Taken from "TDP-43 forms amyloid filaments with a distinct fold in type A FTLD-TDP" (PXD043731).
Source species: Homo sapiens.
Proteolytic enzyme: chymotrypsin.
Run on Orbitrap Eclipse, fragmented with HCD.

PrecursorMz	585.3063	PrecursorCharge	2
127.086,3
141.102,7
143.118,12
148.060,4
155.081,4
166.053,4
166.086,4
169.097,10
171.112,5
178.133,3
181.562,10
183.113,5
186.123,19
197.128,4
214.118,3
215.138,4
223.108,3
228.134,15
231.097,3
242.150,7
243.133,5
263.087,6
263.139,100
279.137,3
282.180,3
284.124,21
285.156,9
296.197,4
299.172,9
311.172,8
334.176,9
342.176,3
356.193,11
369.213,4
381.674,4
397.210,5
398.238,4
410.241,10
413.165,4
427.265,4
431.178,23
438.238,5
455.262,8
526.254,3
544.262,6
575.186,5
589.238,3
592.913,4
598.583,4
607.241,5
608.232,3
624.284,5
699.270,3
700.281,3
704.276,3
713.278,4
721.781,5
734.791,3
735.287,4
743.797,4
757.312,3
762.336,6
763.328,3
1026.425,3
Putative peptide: GLQVVELPADE
Assignment confidence: 99%
Also possible: -
Elemental formula: C51H84N12O19 | Error: +0.4 ppm | Bonds covered: 7 of 10 | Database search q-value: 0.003 | Taxon: Homo sapiens | Observed mass: 1168.598 Da | Peptide ends: one end was not made by the enzyme
Fragment ions: 143.118 [a2], 148.060 [y1], 171.112 [b2], 263.087 [y2], 299.172 [b3], 398.238 [b4], 413.165 [y4-18], 431.178 [y4], 526.254 [y5-18], 544.262 [y5]